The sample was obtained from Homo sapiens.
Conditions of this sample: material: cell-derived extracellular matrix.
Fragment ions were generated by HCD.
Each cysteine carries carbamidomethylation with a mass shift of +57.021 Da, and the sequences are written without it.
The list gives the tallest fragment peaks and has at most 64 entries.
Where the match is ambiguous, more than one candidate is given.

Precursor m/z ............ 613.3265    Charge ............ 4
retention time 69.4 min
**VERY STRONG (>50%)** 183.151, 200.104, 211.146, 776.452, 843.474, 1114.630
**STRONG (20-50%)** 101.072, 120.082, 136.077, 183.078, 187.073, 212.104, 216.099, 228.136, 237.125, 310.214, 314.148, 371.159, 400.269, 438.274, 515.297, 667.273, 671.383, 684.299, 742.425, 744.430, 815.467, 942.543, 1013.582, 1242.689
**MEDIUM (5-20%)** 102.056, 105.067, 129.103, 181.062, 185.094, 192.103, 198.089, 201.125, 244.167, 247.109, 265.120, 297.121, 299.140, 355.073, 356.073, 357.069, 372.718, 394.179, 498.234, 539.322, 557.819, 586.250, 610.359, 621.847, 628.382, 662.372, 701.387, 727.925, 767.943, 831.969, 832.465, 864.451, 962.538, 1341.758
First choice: AQNPSGESQPLVQTAVTNIDRPK [99%]
Chemical formula: C103H172N32O37
Calculated mass: 2449.2561 Da
Intensity explained: 80%
Cleavages seen: 17 of 22
From protein: Fibronectin (FN1, P02751)
Position in protein: 1705-1727
Species: Homo sapiens
Neutral mass: 2449.277 Da
Labelled peaks: 101.072 = imm Q, 102.056 = imm E, 129.103 = y1-H2O, 183.078 = b2-NH3, 183.151 = int PL-CO, 185.094 = int PS, 187.073 = int GE, 198.089 = int SQ-H2O, 200.104 = b2, 201.125 = int VT, 211.146 = int PL, 212.104 = int NP, 216.099 = int SQ, 228.136 = int VQ, 244.167 = y2, 297.121 = b3-NH3, 299.140 = int NPS, 310.214 = int PLV, 314.148 = b3, 371.159 = int PSGE, 394.179 = b4-NH3, 400.269 = y3, 438.274 = int QPLV, 498.234 = b5, 515.297 = y4, 539.322 = int PLVQT, 557.819 = y10 2+, 586.250 = int PSGESQ, 610.359 = int PLVQTA, 621.847 = y11 2+, 628.382 = y5, 662.372 = y12-H2O 2+, 667.273 = b7-NH3, 671.383 = y12 2+, 684.299 = b7, 727.925 = y13 2+, 742.425 = y6, 767.943 = y14-NH3 2+, 776.452 = y14 2+, 831.969 = y15-NH3 2+, 832.465 = y15-NH3 2+ M+1, 843.474 = y7, 942.543 = y8, 1013.582 = y9, 1114.630 = y10, 1242.689 = y11, 1341.758 = y12